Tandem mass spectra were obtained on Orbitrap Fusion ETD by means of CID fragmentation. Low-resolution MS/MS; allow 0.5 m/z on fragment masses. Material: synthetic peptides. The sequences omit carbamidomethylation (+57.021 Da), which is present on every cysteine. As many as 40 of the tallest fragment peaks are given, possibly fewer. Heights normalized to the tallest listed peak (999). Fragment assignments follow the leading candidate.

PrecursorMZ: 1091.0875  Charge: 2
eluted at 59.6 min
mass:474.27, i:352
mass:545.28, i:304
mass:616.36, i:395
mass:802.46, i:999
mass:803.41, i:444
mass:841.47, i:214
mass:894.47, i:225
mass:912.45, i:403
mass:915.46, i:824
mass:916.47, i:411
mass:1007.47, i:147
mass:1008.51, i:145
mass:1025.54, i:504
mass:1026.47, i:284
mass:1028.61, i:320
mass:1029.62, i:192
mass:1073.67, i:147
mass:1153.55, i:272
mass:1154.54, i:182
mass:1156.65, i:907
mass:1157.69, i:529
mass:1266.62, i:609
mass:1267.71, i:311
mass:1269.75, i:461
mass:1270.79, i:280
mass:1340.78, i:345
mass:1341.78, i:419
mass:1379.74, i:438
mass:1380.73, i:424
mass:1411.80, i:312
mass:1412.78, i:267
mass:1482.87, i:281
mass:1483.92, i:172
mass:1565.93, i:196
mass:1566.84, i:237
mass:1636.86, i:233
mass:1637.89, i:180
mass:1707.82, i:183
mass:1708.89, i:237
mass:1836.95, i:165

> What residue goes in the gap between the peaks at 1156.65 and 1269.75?
The peaks are 113.10 apart, matching leucine or isoleucine (L/I) with residue mass 113.08.

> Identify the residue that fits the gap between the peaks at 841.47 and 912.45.
The spacing of 70.98 matches alanine (A), whose residue mass is 71.04.

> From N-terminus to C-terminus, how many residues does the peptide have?
22 amino acid residues.

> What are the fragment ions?
y8 (802.46); y12 (1156.65); y9 (915.46); b13 (1266.62); y12 isotope (1157.69); b10 (1025.54); y13 (1269.75); y8 isotope (803.41); b14 (1379.74); b14 isotope (1380.73); y9 isotope (916.47); b9 (912.45); y7 (616.36); y5 (474.27); y14 (1340.78); y10 (1028.61); y15 (1411.80); b13 isotope (1267.71); y6 (545.28); b10 isotope (1026.47); y16 (1482.87); y13 isotope (1270.79); b12 (1153.55); y15 isotope (1412.78); b15 isotope (1566.84); b17 isotope (1708.89); b16 (1636.86); b9-H2O (894.47); b8 (841.47); b15 (1565.93); y10 isotope (1029.62); b17 (1707.82); b12 isotope (1154.54); b16 isotope (1637.89); y16 isotope (1483.92); b10-H2O (1007.47)

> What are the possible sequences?
EQEQALAAALAGILWAAGAAQK (99%)

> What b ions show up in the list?
b8, b9, b10, b12, b13, b14, b15, b16 and b17.

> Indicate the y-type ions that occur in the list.
y5, y6, y7, y8, y9, y10, y12, y13, y14, y15 and y16.

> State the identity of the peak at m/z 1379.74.
The peak at m/z 1379.74 belongs to b14, i.e. the first 14 residues (EQEQALAAALAGIL), charge 1+.